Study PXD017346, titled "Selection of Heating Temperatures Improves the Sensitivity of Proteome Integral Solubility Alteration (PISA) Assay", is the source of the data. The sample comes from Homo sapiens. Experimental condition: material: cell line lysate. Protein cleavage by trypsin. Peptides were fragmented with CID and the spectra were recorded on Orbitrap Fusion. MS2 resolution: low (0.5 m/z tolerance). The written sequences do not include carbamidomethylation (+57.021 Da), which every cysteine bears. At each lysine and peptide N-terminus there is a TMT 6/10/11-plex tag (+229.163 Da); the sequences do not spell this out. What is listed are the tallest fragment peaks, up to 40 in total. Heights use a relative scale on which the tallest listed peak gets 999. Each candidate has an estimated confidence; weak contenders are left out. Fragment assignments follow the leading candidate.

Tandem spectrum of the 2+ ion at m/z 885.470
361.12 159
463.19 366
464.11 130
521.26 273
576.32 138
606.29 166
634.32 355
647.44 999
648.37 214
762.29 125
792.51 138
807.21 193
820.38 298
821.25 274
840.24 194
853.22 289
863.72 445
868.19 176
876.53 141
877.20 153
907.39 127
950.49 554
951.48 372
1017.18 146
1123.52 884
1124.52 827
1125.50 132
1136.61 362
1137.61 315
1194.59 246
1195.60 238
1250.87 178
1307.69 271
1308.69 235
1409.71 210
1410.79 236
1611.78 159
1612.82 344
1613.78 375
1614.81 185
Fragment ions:
y2 +SK 463.19
y3 +I 576.32
y4 +A 647.44
y6 +TD 863.72
y7 +S 950.49
y8 +W 1136.61
y10 +CL 1409.71
b1 +M 361.12
b2 +C 521.26
b3 +L 634.32
b4 +W 820.38
b5 +S 907.39
b7 +TD 1123.52
b8 +A 1194.59
b9 +I 1307.69
a3 606.29
a4 792.51
parent-H2O 2+ 876.53
y2 iso1 464.11
y4 iso1 648.37
y7 iso1 951.48
y8 iso1 1137.61
b9 iso1 1308.69
Candidates:
1. MCLWSTDAISK (99%)
Elemental formula: C72[13C]8H130N16[15N]2O22S2
Theoretical neutral mass: 1768.9258 Da
Bonds covered: 8 of 10
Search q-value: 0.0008
Taxon: Homo sapiens
Order taken from the database: T6-D7, S10-K11